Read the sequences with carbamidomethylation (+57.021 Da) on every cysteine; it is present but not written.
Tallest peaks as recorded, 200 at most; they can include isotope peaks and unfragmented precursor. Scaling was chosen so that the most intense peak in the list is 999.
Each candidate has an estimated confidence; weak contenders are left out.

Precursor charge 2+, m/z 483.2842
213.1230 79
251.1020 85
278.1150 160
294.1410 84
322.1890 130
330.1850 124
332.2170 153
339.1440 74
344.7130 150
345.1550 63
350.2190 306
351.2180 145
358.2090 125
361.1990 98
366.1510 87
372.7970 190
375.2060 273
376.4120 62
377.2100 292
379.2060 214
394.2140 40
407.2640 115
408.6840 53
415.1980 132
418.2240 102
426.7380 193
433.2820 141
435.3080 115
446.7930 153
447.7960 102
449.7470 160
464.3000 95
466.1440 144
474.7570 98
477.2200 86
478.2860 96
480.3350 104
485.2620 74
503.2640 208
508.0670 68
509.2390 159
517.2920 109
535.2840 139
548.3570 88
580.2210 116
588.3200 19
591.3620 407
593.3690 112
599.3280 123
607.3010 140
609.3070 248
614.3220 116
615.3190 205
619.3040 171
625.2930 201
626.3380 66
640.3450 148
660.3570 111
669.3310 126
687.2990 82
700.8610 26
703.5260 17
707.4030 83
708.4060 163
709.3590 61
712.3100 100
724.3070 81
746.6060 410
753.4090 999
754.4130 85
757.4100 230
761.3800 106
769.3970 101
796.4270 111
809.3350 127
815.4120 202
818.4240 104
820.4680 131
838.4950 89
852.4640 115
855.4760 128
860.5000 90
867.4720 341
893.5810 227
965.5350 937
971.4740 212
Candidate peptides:
* IVHLQPMK (0.99)
Chemical formula: C44H76N12O10S; Mass error: +1.1 ppm; Share of listed intensity explained: 25%; Residues the ladder does not order: M7-K8
Explained peaks: 344.7130 (b6^2+), 350.2190 (b3), 375.2060 (y3), 377.2100 (y6^2+), 379.2060 (internal HLQ), 418.2240 (y7-NH3^2+), 426.7380 (y7^2+), 503.2640 (y4), 591.3620 (b5), 599.3280 (y5-NH3), 753.4090 (y6), 754.4130 (y6 13C)

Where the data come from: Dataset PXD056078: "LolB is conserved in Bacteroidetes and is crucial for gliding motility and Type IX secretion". Sample from Flavobacterium johnsoniae. For digestion, trypsin was used. Spectra from timsTOF Pro.